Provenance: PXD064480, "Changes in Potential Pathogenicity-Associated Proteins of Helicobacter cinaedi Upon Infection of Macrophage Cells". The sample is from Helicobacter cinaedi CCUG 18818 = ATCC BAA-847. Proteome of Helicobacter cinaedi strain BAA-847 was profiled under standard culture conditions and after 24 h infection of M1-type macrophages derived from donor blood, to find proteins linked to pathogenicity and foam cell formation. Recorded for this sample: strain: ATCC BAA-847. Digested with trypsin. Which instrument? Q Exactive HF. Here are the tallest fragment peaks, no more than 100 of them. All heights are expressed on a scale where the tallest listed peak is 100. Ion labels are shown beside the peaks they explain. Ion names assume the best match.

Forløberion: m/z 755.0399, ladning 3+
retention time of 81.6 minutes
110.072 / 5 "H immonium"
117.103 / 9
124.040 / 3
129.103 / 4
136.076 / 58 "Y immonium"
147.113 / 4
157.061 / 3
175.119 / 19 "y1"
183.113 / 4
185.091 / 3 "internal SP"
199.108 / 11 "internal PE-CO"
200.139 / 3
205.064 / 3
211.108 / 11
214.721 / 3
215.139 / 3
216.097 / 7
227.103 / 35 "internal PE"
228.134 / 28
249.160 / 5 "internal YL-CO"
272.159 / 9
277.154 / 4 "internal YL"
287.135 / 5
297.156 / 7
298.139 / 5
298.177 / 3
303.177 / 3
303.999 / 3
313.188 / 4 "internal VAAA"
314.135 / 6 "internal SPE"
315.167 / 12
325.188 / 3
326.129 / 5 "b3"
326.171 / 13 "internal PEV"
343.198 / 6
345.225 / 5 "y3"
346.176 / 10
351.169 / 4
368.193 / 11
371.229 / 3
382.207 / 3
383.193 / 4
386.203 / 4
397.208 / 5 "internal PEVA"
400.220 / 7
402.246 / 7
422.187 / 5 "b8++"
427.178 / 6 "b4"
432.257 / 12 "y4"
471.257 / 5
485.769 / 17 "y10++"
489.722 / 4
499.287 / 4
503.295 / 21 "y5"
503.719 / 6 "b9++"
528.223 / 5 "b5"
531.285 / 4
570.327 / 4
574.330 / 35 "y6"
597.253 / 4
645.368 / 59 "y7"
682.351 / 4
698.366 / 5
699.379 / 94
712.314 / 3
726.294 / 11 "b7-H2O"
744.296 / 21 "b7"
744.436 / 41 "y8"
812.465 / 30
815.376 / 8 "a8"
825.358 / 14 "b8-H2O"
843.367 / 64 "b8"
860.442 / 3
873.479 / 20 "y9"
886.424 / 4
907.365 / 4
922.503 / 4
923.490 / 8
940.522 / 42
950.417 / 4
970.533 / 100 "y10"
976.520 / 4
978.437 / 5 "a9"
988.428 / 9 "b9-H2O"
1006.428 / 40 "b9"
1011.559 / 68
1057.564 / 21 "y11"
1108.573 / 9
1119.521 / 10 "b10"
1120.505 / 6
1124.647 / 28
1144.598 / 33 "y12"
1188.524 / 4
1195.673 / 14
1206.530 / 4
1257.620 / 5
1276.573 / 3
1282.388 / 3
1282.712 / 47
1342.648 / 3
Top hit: MGHTTSEVYLSSPEVAAASAVR
P(correct): 99%
Chemical formula: C96H155N27O34S | Error: +1.2 ppm | Matched intensity: 54% | Cleavages seen: 17 of 21 | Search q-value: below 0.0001 | Source protein: 3-isopropylmalate dehydratase large subunit (leuC, A0AAI8MPM1) | Position in protein: 389-410 | Organism: Helicobacter cinaedi | Precursor neutral mass: 2262.098 Da | Residues the ladder does not order: M1-H3, S6-E7, A20-V21
Probably mixed in: VQSALAQLPAEVQR (2+), giving 228.13 (b2), 303.18 (y2), 315.17 (b3), 386.20 (b4), 402.25 (y3), 499.29 (b5), 570.33 (b6), 699.38 (y6), 812.47 (y7), 940.52 (y8), 1011.56 (y9), 1124.65 (y10), 1195.67 (y11), 1282.71 (y12)